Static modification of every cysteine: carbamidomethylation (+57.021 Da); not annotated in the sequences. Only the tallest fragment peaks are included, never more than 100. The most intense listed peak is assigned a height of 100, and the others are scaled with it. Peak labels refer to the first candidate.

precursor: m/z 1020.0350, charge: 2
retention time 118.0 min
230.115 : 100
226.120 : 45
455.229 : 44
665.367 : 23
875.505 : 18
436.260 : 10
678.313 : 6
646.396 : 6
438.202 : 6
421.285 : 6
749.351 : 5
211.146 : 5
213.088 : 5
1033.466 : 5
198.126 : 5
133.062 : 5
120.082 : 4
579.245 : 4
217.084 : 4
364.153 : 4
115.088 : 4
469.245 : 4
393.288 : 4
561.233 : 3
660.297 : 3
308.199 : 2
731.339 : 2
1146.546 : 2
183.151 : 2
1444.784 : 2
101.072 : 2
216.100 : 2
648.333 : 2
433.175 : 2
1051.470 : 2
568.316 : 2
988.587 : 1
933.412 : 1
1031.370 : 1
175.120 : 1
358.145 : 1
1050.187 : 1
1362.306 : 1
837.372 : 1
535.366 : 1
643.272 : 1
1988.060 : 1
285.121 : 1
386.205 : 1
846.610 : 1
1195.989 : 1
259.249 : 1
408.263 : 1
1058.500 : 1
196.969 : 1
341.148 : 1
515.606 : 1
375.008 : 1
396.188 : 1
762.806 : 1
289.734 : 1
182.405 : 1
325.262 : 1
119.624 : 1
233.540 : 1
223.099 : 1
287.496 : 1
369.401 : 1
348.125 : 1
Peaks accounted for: 133.06 (y1+ +N), 230.12 (y2+ +P), 455.23 (y4+ +PQ), 568.32 (y5+ +L), 665.37 (y6+ +P), 875.51 (y8+ +PL), 988.59 (y9+ +I), 217.08 (b2+ +SE), 364.15 (b3+ +F), 579.25 (b5+ +SQ), 678.31 (b6+ +V), 749.35 (b7+ +A), 1051.47 (b10+ +SNT), 213.09 (y2-NH3+), 341.15 (y3-NH3+), 438.20 (y4-NH3+), 433.18 (b4-H2O+), 561.23 (b5-H2O+), 660.30 (b6-H2O+), 731.34 (b7-H2O+), 1033.47 (b10-H2O+), 1146.55 (b11-H2O+), 183.15 (int. IP-CO), 198.13 (int. PQ-CO), 211.15 (int. IP), 216.10 (int. SQ), 226.12 (int. PQ), 308.20 (int. PLP), 386.21 (int. SQVA), 421.29 (int. IPLP), 436.26 (int. PLPQ), 646.40 (int. PLPLPQ), 101.07 (imm. Q), 120.08 (imm. F)
Top candidate: SEFSQVASNTIPLPLPQPN
Estimated probability: 0.99
Lower-ranked matches: none found
PTMs: none
Molecular formula: C91H143N23O30
Precursor mass error: +9.0 ppm
Explained intensity: 87%
Backbone bonds with an ion: 12 of 18
Protein match: Fibulin-2 (FBLN2, P98095)
Location: 663-681
Organism: Homo sapiens
Stretches of unproven order: S1-E2, S4-Q5, S8-T10, P12-L13, P16-Q17

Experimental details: The sample under study is from Homo sapiens. The peptide ions were fragmented by HCD.